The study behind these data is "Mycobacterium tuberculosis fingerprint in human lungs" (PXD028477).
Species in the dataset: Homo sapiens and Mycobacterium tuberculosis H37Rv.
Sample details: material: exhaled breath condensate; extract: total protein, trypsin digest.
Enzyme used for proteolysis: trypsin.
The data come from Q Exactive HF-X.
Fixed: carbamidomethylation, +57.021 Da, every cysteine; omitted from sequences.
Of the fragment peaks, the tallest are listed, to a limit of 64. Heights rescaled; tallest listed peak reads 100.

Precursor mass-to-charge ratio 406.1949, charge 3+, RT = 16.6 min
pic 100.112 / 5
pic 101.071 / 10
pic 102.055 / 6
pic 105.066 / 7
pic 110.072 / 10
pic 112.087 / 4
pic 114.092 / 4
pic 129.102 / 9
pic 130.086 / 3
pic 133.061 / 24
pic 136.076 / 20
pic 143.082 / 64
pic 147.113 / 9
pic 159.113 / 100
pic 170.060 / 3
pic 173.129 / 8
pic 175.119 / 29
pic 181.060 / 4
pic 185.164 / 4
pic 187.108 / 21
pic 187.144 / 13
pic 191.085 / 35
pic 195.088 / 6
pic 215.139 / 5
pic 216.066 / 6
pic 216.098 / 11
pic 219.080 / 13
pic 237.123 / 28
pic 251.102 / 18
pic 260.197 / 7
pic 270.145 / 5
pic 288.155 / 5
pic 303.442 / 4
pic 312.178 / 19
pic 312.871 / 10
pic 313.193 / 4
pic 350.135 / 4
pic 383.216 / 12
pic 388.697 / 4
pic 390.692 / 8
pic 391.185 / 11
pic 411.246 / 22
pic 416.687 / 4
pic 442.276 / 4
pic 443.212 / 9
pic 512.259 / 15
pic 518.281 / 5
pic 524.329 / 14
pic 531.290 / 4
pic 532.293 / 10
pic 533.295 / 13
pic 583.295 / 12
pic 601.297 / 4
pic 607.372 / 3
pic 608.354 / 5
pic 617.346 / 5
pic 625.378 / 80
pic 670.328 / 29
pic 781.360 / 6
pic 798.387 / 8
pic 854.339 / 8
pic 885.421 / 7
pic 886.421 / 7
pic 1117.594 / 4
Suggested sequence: SMLSQSAEAHR [99%]
Formula: C48H81N17O18S
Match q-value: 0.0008
Source protein: ATP synthase gamma chain (atpG, P9WPU9)
Protein's organism: Mycobacterium tuberculosis
Residues the ladder does not order: S1-M2
Ion assignments: 175.119 [y1], 312.178 [y2], 383.216 [y3], 512.259 [y4], 583.295 [y5], 670.328 [y6], 798.387 [y7], 885.421 [y8], 443.212 [y8++], 219.080 [b2], 781.360 [y7-NH3], 390.692 [y7-H2O++], 391.185 [y7-NH3++], 191.085 [a2], 101.071 [Imm-Q], 102.055 [Imm-E], 110.072 [Imm-H], 112.087 [Imm-R-NH3], 886.421 [y8 isotope]
Probable co-eluting peptide: SVTLVHR, 2+, precursor 406.24. Ions: 187.108 [b2], 288.155 [b3], 411.246 [y3], 524.329 [y4], 625.378 [y5]